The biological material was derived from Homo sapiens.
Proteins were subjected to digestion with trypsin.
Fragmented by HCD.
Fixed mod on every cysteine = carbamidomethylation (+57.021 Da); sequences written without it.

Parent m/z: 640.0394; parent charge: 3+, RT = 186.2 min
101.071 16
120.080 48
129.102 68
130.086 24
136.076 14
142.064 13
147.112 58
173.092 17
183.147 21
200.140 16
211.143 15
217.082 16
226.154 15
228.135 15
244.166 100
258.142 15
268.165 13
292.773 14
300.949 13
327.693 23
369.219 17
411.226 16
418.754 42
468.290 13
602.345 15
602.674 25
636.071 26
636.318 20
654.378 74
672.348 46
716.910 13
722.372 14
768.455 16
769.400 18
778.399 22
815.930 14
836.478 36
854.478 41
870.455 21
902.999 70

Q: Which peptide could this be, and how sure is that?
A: LPGDLRVVVVTDPALEPK (almost certain, 99%)

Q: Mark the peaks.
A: 129.102: y(1)-H2O, 130.086: y(1)-NH3, 147.112: y(1), 183.147: a(2), 211.143: b(2), 217.082: internal TD, 226.154: y(2)-H2O, 244.166: y(2), 268.165: b(3), 327.693: y(6) 2+, 468.290: y(4)-H2O, 654.378: y(6), 716.910: b(14) 2+, 768.455: y(14) 2+, 769.400: y(7), 854.478: y(16) 2+, 870.455: y(8), 902.999: y(17) 2+

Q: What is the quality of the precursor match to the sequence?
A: The calculated m/z equals 640.0384; accordingly, the error equals +1.5 ppm.

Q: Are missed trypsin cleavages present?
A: 1, C-terminal to R6.

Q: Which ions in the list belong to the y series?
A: y1, y2, y6, y7, y8, y14, y16 and y17.